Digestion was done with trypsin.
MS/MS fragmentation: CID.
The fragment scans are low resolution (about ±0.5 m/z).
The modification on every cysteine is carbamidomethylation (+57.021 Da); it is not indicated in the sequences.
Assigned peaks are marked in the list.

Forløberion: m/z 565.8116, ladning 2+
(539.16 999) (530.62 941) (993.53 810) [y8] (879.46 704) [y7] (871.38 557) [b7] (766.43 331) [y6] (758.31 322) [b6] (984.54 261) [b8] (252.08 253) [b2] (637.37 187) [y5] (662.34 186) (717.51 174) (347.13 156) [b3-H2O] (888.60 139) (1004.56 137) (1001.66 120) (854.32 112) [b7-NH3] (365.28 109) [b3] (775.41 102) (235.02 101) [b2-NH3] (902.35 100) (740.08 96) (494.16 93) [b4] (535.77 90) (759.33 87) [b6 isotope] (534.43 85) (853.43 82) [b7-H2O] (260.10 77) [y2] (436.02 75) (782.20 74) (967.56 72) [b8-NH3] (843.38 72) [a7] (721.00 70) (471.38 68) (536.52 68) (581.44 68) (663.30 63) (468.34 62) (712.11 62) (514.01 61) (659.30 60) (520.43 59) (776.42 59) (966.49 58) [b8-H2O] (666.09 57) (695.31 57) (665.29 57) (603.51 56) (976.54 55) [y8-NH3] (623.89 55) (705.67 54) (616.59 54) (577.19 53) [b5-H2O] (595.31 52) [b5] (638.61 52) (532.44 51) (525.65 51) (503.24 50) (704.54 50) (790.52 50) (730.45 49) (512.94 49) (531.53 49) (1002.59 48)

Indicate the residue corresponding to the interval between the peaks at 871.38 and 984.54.
They sit 113.16 apart, and that matches leucine or isoleucine (L/I) (residue mass 113.08).

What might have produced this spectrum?
1. HNIETYLIK - near certain, 99%